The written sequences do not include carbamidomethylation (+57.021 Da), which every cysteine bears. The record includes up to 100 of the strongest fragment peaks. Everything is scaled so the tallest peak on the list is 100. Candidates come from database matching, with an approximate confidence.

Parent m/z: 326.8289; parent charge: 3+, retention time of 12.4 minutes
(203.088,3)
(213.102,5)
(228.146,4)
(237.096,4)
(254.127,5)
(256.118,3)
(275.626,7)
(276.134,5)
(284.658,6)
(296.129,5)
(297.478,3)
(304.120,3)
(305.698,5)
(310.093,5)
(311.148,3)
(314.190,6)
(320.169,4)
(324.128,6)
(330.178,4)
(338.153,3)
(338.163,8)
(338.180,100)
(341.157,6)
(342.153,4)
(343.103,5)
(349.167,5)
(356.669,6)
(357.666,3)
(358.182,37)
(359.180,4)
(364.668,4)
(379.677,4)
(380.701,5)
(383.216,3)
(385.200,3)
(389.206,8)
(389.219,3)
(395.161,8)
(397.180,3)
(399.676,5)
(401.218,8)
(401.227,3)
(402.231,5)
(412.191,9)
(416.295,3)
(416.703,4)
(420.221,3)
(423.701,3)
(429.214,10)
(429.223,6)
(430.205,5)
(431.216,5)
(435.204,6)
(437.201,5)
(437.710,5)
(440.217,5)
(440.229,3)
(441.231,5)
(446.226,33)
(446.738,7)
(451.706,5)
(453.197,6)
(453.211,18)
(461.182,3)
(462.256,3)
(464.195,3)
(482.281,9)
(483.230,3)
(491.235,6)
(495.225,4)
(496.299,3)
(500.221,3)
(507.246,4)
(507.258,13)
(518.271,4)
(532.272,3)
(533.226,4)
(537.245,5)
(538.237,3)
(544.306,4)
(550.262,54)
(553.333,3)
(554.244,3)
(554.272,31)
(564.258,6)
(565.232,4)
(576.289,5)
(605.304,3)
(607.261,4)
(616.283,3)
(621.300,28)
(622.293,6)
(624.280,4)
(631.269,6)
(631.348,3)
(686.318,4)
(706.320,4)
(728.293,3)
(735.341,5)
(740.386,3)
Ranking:
#1 SNRAPDYR	0.99
PTMs: none
Error: -3.1 ppm
Bond coverage: 6 of 7
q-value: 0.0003
Species: Candidatus Lokiarchaeum
Precursor neutral mass: 977.465 Da
Order not shown by the fragments: Y7-R8
Marked peaks:
  228.146 internal-RA
  311.148 y5(2+)
  338.180 y2
  341.157 b3-NH3
  358.182 b3
  389.206 y6(2+)
  401.227 a4
  412.191 b4-NH3
  429.223 b4
  435.204 y3-H2O
  437.710 y7-NH3(2+)
  440.229 internal-RAPD
  446.226 y7(2+)
  453.211 y3
  533.226 y4-NH3
  550.262 y4
  621.300 y5
  624.280 b6-NH3

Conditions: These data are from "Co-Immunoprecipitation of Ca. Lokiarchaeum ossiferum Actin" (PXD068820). The sample originates from Candidatus Lokiarchaeum ossiferum. Conditions of this sample: material: formaldehyde-crosslinked cell lysate; treatment: IgG beads (control); extract: immunoprecipitation, on-bead digest. Proteins were subjected to digestion with trypsin. Which instrument? timsTOF HT.